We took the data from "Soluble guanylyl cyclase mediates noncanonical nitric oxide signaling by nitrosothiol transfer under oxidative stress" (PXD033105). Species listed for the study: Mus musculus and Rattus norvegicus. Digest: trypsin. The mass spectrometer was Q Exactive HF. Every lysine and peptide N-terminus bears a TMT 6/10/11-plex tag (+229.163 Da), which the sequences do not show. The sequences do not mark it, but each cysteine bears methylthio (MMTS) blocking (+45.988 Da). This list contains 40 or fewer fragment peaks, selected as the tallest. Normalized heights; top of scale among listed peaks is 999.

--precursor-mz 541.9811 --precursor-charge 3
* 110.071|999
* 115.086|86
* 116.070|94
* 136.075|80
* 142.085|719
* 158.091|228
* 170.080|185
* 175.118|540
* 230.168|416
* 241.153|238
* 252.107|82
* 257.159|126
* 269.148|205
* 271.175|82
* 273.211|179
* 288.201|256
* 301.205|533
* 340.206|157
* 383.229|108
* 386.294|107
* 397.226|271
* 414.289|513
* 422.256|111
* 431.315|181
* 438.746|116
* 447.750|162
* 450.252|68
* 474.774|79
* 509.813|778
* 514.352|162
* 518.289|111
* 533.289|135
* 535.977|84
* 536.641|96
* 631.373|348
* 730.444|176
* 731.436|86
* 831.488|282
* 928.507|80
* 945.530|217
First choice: ALQHNTVLTELR [99%]
Modifications: only the fixed ones
Formula: C68[13C]4H123N20[15N]O21
Calculated monoisotopic mass: 1622.9307 Da
Explained intensity: 66%
Cleavages seen: 9 of 11
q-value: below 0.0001
Measured neutral mass: 1622.921 Da
Ion assignments: 110.071 immonium H | 158.091 y1-NH3 | 175.118 y1 | 230.168 intact tag | 252.107 internal HN | 271.175 y2-NH3 | 273.211 a1 | 288.201 y2 | 301.205 b1 | 340.206 b4++ | 386.294 a2 | 397.226 b5++ | 414.289 b2 | 438.746 b6-H2O++ | 447.750 b6++ | 514.352 a3 | 518.289 y4 | 533.289 y9-NH3++ | 535.977 prec-H2O+++ | 631.373 y5 | 730.444 y6 | 831.488 y7 | 928.507 y8-NH3 | 945.530 y8